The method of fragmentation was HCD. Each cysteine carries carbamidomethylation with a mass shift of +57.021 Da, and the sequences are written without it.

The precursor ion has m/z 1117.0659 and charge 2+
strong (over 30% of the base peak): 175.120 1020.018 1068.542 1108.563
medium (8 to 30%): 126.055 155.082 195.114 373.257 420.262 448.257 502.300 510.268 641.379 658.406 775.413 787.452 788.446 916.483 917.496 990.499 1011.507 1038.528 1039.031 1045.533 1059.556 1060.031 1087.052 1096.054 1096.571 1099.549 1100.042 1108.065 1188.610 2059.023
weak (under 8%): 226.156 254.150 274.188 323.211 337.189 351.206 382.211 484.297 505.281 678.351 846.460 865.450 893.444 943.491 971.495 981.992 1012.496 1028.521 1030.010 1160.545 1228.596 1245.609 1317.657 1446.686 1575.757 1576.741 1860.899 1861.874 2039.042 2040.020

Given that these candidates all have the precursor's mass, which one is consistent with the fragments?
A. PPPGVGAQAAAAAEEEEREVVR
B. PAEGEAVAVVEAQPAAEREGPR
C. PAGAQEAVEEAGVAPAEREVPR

Answer: A, PPPGVGAQAAAAAEEEEREVVR.

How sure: 99%
Fragment matches:
ion	m/z
prec-NH3++	1108.563
y20++	1020.018
y21++	1068.542
y1	175.120
prec-H2O++	1108.065
y21-NH3++	1060.031
y5	658.406
y4	502.300
y6	787.452
b5	448.257
b13	1059.556
y3	373.257
y20-NH3++	1011.507
b11	917.496
b21	2059.023
y8	1045.533
y7	916.483
a5	420.262
b9	775.413
internal PG	155.082
b14	1188.610
y5-NH3	641.379
b2	195.114
internal PGVGAQ	510.268
y17++	893.444
y20	2039.042
b16	1446.686
b21++	1030.010
internal PGVGA	382.211
y19++	971.495
internal PPGV	351.206
b19	1860.899
b17	1575.757
y10-NH3	1228.596
b15	1317.657
y8-NH3	1028.521
y4-H2O	484.297
y10	1245.609
b6	505.281
y2	274.188
internal PGV	254.150
b10	846.460